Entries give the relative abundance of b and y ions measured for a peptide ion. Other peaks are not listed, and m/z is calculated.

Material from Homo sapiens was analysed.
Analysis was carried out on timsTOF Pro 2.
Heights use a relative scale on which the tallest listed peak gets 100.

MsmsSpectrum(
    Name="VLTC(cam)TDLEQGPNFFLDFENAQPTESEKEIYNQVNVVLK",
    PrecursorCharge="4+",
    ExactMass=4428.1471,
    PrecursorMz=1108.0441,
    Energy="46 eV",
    peaks=[(1060.498, 100, "b9"), (1152.098, 93, "y20++"), (1318.737, 92, "y11"), (1216.619, 90, "y21++"), (575.286, 85, "b5"), (995.528, 85, "y17++"), (1290.153, 85, "y22++"), (1095.076, 83, "y19++"), (474.238, 81, "b4"), (1076.610, 79, "y9"), (1059.557, 78, "y18++"), (1117.519, 74, "b10"), (932.439, 68, "b8"), (458.334, 67, "y4"), (1404.208, 67, "y24++"), (671.445, 62, "y6"), (799.504, 62, "y7"), (1477.743, 62, "y25++"), (1189.694, 61, "y10"), (803.397, 54, "b7"), (1475.683, 53, "b13"), (1347.667, 44, "y23++"), (1328.615, 37, "b12"), (913.547, 33, "y8")]
)

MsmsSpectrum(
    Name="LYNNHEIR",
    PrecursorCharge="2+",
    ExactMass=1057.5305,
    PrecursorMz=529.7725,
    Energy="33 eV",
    peaks=[(782.390, 100, "y6"), (391.198, 65, "b3"), (668.347, 60, "y5"), (417.246, 53, "y3"), (554.305, 45, "y4"), (288.203, 40, "y2"), (945.454, 25, "y7"), (771.342, 12, "b6")]
)

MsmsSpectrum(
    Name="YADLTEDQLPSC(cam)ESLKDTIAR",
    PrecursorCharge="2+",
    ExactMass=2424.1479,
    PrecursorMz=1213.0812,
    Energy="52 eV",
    peaks=[(1049.479, 100, "b9"), (936.395, 82, "b8"), (1192.599, 81, "y10"), (808.336, 61, "b7"), (1376.684, 57, "y12"), (903.526, 36, "y8")]
)

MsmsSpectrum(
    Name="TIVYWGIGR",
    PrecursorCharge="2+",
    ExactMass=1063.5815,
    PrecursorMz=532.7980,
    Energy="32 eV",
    peaks=[(751.389, 100, "y6"), (402.246, 65, "y4"), (588.325, 55, "y5"), (850.457, 43, "y7"), (963.541, 38, "y8"), (314.207, 37, "b3")]
)